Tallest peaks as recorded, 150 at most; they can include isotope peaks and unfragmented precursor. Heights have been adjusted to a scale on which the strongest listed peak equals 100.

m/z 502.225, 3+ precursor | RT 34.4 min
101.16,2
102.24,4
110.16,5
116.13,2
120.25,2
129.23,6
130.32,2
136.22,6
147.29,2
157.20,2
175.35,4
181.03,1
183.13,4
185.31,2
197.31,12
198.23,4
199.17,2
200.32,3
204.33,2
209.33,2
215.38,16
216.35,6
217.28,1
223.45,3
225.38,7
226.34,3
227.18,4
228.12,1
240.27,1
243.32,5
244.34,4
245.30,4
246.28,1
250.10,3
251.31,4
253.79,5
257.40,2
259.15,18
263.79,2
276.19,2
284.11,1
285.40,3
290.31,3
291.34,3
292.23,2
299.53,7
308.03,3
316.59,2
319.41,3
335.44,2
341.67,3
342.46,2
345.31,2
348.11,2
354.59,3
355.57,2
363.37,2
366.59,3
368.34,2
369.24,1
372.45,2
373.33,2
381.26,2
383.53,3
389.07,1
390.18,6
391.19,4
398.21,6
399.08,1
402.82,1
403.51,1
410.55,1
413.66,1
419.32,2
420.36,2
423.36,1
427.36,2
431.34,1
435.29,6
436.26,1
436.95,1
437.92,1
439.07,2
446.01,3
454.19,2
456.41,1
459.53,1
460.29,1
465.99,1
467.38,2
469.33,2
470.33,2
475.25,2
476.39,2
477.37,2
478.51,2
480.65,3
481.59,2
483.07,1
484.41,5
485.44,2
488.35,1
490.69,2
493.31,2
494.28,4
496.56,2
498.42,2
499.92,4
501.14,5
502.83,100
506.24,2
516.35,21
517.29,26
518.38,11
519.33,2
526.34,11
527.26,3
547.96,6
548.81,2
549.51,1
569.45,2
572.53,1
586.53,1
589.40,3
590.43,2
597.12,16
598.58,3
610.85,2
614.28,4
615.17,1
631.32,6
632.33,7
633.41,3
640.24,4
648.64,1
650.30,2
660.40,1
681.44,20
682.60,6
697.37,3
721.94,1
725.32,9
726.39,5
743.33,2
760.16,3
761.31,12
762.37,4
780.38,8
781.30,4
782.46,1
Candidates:
1. QRNTNEEDDEVR, 0.99
PTMs: none
Chemical formula: C57H93N21O27
Protein match: Double-strand break repair protein MRE11 (Mre11, Q61216)
Precursor neutral mass: 1503.653 Da
Order not fixed by the main ion series: Q1-N3, T4-N5, E7-R12
Ions assigned:
200.32	b3^2
614.28	b5
743.33	b6
615.17	b5 isotope

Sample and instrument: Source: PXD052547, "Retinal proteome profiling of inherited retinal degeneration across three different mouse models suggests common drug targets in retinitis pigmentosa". Species of origin: Mus musculus. Experimental condition: material: retina; genotype: RhoP23H/WT heterozygous; health: retinitis pigmentosa model (autosomal dominant). Enzyme: trypsin. Run on Orbitrap Fusion Lumos, fragmented with HCD. Expect fragment mass errors of up to 0.5 m/z.